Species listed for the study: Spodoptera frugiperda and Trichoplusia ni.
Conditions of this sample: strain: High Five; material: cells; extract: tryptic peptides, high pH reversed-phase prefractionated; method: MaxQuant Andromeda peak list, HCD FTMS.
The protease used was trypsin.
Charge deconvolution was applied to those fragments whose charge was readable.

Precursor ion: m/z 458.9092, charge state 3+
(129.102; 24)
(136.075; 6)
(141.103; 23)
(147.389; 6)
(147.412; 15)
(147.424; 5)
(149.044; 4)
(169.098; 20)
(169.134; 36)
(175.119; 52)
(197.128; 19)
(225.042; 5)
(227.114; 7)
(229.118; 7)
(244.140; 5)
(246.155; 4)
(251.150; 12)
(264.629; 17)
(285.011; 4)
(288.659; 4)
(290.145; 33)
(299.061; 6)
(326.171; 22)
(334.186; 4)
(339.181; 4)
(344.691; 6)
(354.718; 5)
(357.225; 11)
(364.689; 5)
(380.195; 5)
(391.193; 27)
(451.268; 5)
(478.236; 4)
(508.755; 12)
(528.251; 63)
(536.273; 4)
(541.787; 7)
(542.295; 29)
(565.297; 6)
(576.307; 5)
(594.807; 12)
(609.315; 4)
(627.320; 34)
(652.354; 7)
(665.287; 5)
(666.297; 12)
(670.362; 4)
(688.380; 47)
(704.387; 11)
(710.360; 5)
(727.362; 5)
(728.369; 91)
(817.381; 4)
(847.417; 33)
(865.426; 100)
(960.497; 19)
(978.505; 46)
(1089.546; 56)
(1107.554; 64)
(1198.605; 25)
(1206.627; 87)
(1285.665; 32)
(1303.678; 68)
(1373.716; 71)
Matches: {"APVELHTVHSER": "99%"}
Modifications: none
Formula: C59H95N19O19
Monoisotopic mass: 1373.7052 Da
Backbone bonds with an ion: 10 of 11
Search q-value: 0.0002
Species: Trichoplusia ni
Peak labels: y7 865.43 | y6 728.37 | y10 1206.63 | y11 1303.68 | y9 1107.55 | y4 528.25 | y9-H2O 1089.55 | y1 175.12 | y8 978.51 | PV-CO internal 169.13 | y5 627.32 | y7-H2O 847.42 | y11-H2O 1285.67 | y3 391.19 | a2 141.10 | PVE internal 326.17 | b2 169.10 | PV internal 197.13 | y8-H2O 960.50 | y4++ 264.63 | y10-H2O++ 594.81 | LH internal 251.15 | VE internal 229.12 | ELH internal 380.20 | LHTV internal 451.27 | y6-H2O 710.36 | y6++ 364.69 | y5-H2O 609.32